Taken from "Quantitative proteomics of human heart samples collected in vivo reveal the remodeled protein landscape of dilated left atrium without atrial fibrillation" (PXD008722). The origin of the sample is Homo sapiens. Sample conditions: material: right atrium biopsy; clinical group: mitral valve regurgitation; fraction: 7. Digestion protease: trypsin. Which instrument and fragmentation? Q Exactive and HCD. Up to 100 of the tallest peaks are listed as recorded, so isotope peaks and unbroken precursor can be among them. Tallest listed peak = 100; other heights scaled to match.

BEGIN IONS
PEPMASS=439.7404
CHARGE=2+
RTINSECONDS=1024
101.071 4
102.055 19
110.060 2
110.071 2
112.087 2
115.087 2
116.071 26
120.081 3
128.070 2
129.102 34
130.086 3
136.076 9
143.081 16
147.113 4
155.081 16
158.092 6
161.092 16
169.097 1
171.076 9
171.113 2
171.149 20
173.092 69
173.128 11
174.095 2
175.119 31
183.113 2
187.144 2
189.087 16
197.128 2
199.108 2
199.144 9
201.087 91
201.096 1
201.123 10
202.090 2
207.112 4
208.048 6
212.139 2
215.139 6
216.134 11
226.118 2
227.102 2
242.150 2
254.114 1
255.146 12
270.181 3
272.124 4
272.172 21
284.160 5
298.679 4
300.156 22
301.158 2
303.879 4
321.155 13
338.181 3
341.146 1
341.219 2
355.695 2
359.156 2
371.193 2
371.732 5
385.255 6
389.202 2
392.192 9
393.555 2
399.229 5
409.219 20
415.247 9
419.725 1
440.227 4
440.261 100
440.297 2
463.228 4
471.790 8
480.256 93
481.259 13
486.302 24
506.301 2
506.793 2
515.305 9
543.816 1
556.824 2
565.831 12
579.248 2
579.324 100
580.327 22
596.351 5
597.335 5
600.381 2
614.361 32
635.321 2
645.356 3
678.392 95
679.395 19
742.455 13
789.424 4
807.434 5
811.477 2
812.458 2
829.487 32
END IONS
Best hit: AEVVAAYR
Confidence in the match: very high
Other possibilities: none found
Calculated monoisotopic mass: 877.4658 Da
Intensity explained: 56%
Cleavages seen: 7 of 7
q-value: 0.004
Protein: Myosin-6 (MYH6, P13533)
Location: 136-143
Species: Homo sapiens
Neutral mass: 877.466 Da
Residues whose order the peaks leave open: none
Identified fragments:
mz,ion
579.324,y5
678.392,y6
480.256,y4
201.087,b2
173.092,a2
175.119,y1
300.156,b3
580.327,y5 M+1
171.149,VV-CO internal
409.219,y3
679.395,y6 M+1
102.055,E immonium
143.081,AA internal
481.259,y4 M+1
321.155,y2-NH3
136.076,Y immonium
199.144,VV internal
392.192,y3-NH3
158.092,y1-NH3
807.434,y7
463.228,y4-NH3
789.424,y7-H2O
270.181,VVA internal
338.181,y2
171.113,VA internal
202.090,b2 M+1
174.095,a2 M+1
242.150,VAA internal
115.087,AA-CO internal
341.219,VVAA internal
112.087,R-NH3 immonium
301.158,b3 M+1